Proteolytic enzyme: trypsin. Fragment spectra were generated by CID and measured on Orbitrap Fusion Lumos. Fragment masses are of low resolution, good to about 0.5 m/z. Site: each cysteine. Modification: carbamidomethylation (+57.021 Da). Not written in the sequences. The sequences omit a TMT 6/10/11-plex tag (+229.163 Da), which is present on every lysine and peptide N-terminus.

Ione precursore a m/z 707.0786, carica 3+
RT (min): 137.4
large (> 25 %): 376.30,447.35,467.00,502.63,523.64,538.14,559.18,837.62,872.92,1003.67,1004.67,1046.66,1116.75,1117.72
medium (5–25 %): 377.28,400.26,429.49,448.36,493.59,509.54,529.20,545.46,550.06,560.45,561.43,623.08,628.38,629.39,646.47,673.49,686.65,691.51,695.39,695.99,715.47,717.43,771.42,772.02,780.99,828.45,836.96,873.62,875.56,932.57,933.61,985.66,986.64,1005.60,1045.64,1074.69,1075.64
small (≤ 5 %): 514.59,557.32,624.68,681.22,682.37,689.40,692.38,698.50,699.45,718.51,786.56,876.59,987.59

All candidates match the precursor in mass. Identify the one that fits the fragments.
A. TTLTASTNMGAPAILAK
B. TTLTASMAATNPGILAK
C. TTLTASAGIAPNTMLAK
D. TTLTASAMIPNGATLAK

Which one? C, TTLTASAGIAPNTMLAK.

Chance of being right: 0.99
Peaks accounted for:
376.30	y1
447.35	y2
560.45	y3
691.51	y4
1003.67	y7
502.63	y7++
1074.69	y8
538.14	y8++
623.08	y10++
545.46	b3
646.47	b4
717.43	b5
875.56	b7
932.57	b8
467.00	b8++
1045.64	b9
523.64	b9++
1116.75	b10
559.18	b10++
836.96	b15++
872.92	b16++
673.49	y4-H2O
985.66	y7-H2O
986.64	y7-NH3
628.38	b4-H2O
786.56	b6-H2O
771.42	b14-H2O++
377.28	y1 isotope
448.36	y2 isotope
561.43	y3 isotope
692.38	y4 isotope
876.59	b7 isotope
933.61	b8 isotope
987.59	y7-NH3 isotope